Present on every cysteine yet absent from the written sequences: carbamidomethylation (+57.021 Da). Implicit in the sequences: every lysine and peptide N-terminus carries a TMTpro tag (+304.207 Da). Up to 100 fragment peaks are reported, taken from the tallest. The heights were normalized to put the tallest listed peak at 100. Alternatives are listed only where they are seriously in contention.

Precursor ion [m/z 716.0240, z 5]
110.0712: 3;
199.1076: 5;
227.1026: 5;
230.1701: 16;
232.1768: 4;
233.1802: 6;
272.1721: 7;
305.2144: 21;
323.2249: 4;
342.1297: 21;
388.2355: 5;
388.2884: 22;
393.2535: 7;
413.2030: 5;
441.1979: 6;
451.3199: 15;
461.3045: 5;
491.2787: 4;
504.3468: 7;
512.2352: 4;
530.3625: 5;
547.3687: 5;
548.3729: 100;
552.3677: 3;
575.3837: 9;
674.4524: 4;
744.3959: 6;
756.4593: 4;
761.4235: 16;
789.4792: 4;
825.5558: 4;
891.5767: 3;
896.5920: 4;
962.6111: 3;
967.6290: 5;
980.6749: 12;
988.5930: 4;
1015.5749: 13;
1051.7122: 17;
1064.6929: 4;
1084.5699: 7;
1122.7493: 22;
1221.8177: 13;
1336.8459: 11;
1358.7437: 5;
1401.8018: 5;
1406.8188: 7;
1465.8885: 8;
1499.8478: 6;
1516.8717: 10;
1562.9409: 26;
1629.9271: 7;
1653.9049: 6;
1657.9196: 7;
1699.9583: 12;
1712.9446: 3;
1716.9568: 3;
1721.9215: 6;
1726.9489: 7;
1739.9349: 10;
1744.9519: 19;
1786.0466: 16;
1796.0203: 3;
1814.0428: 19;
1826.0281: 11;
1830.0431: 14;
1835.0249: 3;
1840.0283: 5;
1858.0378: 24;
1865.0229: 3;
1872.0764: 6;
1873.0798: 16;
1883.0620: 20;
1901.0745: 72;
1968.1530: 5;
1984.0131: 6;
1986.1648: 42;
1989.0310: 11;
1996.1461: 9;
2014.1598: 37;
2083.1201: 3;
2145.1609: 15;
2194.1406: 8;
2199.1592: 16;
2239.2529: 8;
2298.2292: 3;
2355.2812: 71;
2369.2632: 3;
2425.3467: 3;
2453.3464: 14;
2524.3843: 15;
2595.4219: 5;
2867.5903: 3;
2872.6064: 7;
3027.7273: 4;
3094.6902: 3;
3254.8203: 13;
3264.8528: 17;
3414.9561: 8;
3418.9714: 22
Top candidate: GEGGRPPEKPSLSLPEDVAAKPK
Confidence in the match: 0.99
Monoisotopic mass: 3575.0829 Da
Mass error: +0.2 ppm
Share of listed intensity explained: 58%
Precursor neutral mass: 3575.084 Da
What each peak is: 199.1076 (internal PE-CO) | 227.1026 (internal PE) | 305.2144 (cleaved tag) | 342.1297 (internal PED) | 441.1979 (internal PEDV) | 451.3199 (y1) | 491.2787 (b2) | 504.3468 (internal AK) | 512.2352 (internal PEDVA) | 530.3625 (y2-H2O) | 548.3729 (y2) | 575.3837 (internal AAK) | 674.4524 (internal VAAK) | 744.3959 (b5-NH3) | 756.4593 (internal PPEK) | 761.4235 (b5) | 980.6749 (y3) | 1051.7122 (y4) | 1084.5699 (b8) | 1122.7493 (y5) | 1221.8177 (y6) | 1336.8459 (y7) | 1465.8885 (y8) | 1499.8478 (b9-NH3) | 1516.8717 (b9) | 1562.9409 (y9) | 1786.0466 (a12) | 1796.0203 (b12-H2O) | 1814.0428 (b12) | 1873.0798 (a13) | 1883.0620 (b13-H2O) | 1901.0745 (b13) | 1986.1648 (a14) | 1996.1461 (b14-H2O) | 2014.1598 (b14) | 2355.2812 (b17)

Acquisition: Source species: Rattus norvegicus. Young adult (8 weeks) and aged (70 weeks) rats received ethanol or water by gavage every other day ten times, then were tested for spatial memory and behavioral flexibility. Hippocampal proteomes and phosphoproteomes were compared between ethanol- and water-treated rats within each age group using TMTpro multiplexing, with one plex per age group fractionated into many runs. Sample details: material: hippocampus; time: young adult (8 weeks old at start); tmt mix: ethanol gavage and water gavage rats; fraction: 7. Digestion protease: trypsin. These spectra were measured on Q Exactive HF.